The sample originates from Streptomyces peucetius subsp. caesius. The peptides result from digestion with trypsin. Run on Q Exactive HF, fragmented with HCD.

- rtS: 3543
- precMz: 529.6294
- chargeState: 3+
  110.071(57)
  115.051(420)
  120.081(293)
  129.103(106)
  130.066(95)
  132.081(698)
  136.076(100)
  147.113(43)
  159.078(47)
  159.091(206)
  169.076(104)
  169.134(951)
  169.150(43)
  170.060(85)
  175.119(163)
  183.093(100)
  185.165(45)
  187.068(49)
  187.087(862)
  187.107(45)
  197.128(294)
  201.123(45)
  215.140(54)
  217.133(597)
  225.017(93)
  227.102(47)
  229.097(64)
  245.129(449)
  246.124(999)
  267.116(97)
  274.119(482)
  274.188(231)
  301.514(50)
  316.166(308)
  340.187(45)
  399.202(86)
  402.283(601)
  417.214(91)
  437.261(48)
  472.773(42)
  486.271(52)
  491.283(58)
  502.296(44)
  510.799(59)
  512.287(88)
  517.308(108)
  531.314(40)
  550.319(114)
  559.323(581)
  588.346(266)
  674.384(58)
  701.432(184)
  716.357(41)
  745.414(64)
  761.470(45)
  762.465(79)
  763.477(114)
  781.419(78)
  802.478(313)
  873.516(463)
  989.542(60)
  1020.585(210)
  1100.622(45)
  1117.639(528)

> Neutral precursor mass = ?
First m/z − 1.00728, then × 3: 1585.866 Da.

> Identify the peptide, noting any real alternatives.
SWPVPFATLADVRK, secure, 99%

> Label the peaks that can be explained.
147.113 (y1+) | 402.283 (y3+) | 517.308 (y4+) | 588.346 (y5+) | 701.432 (y6+) | 802.478 (y7+) | 873.516 (y8+) | 437.261 (y8++) | 1020.585 (y9+) | 510.799 (y9++) | 1117.639 (y10+) | 559.323 (y10++) | 274.119 (b2+) | 129.103 (y1-H2O+) | 550.319 (y10-H2O++) | 246.124 (a2+) | 169.134 (internal-PV-CO) | 197.128 (internal-PV) | 215.140 (internal-TL) | 217.133 (internal-PF-CO) | 245.129 (internal-PF) | 316.166 (internal-PFA) | 417.214 (internal-PFAT) | 512.287 (internal-PVPFA) | 120.081 (Imm-F) | 159.091 (Imm-W)

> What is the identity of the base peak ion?
What appears at m/z 246.124 is a2+, namely the first 2 residues (SW), charge 1+, minus CO.